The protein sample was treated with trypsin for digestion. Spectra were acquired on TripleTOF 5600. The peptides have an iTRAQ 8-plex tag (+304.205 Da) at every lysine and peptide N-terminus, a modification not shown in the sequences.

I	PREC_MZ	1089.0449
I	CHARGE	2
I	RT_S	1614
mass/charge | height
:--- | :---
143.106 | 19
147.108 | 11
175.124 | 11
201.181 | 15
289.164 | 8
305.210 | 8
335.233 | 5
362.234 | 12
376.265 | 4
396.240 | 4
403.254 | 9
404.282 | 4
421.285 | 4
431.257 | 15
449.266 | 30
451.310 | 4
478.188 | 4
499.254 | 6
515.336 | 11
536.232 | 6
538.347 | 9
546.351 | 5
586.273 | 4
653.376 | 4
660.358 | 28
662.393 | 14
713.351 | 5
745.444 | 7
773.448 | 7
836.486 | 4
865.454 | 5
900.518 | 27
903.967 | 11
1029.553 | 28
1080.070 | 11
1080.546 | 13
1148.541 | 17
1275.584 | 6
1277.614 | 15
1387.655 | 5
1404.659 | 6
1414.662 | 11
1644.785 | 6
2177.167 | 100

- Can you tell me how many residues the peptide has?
  It contains 16 residues.

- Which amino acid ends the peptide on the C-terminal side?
  Arginine, i.e. R.

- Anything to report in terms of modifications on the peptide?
  No modification to report.

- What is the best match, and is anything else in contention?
  #1 GSPNIEMDEHTFLINR (99%)

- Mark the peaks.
  - y2+, 289.164
- b1+, 362.234
- b2-H2O+, 431.257
- b2+, 449.266
- y4+, 515.336
- b4+, 660.358
- y5+, 662.393
- y6-H2O+, 745.444
- b5+, 773.448
- y7+, 900.518
- y8+, 1029.553
- precursor-NH3++, 1080.546
- b8+, 1148.541
- b9+, 1277.614
- y11-NH3+, 1387.655
- y11+, 1404.659
- b10+, 1414.662
- b12-H2O+, 1644.785

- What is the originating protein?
  phosphoenolpyruvate carboxykinase (ATP) (Ahy_A08g038631, A0A445BU86), residues 223 to 238 (other genes whose proteins hold it: 1).

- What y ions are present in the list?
  y2, y4, y5, y7, y8 and y11.

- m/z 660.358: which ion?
  m/z 660.358 represents b4+, namely the first 4 residues (GSPN), charge 1+.

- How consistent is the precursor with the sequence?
  Error -6.3 ppm vs. calculated m/z 1089.0518.